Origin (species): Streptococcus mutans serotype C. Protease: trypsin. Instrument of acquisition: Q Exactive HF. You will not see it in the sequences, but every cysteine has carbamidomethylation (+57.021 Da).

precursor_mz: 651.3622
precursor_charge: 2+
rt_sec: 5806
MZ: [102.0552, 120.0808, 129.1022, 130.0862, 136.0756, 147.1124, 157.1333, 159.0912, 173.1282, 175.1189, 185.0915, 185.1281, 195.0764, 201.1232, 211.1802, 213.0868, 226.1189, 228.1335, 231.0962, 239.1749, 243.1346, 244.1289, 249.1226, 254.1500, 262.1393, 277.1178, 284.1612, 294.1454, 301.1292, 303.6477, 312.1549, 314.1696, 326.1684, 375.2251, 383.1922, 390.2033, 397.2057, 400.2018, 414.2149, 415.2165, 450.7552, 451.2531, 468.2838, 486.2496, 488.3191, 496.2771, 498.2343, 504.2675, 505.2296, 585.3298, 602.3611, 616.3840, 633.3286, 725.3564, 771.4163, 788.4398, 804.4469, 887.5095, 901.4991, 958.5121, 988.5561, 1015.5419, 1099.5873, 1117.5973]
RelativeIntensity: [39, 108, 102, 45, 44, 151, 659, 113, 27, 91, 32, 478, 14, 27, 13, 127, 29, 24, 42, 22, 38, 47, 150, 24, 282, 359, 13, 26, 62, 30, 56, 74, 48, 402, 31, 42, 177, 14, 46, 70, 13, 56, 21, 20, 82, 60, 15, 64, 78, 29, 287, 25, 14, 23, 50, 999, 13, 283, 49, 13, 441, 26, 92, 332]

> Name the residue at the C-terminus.
Arginine [R].

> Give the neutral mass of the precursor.
The value is 1300.710 Da, the product of (m/z − 1.00728) and 2.

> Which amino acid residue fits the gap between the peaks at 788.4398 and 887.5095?
The two peaks differ by 99.0697; this matches valine (V), residue mass 99.0684.

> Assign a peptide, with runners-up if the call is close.
#1 ALETVWNIISR | 0.99

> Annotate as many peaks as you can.
y6	788.4398
a2	157.1333
b2	185.1281
y8	988.5561
y9	1117.5973
y5	602.3611
y7	887.5095
b4-H2O	397.2057
int. ET-H2O	213.0868
immonium W	159.0912
y9-H2O	1099.5873
y1	175.1189
y4	488.3191
b3	314.1696
b4	415.2165
int. WN	301.1292
b5-H2O	496.2771
y6-NH3	771.4163
int. WNI	414.2149
int. ET	231.0962
immonium E	102.0552
int. LE	243.1346
y5-NH3	585.3298
int. TV-CO	173.1282
int. TV	201.1232
int. NI	228.1335

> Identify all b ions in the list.
b2, b3 and b4.